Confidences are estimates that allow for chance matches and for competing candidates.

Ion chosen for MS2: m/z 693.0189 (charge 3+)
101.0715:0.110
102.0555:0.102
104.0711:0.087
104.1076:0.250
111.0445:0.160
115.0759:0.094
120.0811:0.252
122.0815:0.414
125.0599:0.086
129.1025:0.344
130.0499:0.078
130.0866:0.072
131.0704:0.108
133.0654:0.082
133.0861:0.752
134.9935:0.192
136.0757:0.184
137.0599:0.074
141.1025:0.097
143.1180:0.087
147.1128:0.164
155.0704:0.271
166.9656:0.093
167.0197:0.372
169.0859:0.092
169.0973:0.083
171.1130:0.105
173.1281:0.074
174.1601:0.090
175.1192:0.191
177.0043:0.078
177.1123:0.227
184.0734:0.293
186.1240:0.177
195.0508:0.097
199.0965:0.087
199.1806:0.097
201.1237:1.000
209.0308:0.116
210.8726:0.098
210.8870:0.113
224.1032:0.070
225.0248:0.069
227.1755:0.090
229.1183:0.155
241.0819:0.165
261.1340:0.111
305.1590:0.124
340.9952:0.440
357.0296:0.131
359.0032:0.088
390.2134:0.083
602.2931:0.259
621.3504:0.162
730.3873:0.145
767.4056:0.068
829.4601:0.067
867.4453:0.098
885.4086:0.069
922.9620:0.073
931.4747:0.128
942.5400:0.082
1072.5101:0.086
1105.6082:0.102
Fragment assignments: {"147.1128": "y1 +K", "390.2134": "y3 +GW", "602.2931": "y5 +PD", "730.3873": "y6 +K", "829.4601": "y7 +V", "942.5400": "y8 +L", "1105.6082": "y9 +Y", "767.4056": "y13 2+", "229.1183": "b2 +DI", "129.1025": "y1-H2O", "130.0866": "y1-NH3", "201.1237": "a2", "136.0757": "immonium Y"}
Matches: {"DIGSGNSNNLYLVKPDGWK": "99%"}
Formula: C92H141N25O30 | Theoretical neutral mass: 2076.0276 Da | Error: +3.5 ppm | Intensity explained: 26% | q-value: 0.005 | Observed mass: 2076.035 Da

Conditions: The sample was prepared from Macrostomum lignano. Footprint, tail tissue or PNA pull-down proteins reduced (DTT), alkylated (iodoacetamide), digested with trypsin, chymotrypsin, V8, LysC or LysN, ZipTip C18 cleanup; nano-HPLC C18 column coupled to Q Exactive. Recorded for this sample: strain: DV1. Digestion of the proteins employed trypsin. The mass spectrometer used was Q Exactive, with HCD as the fragmentation method.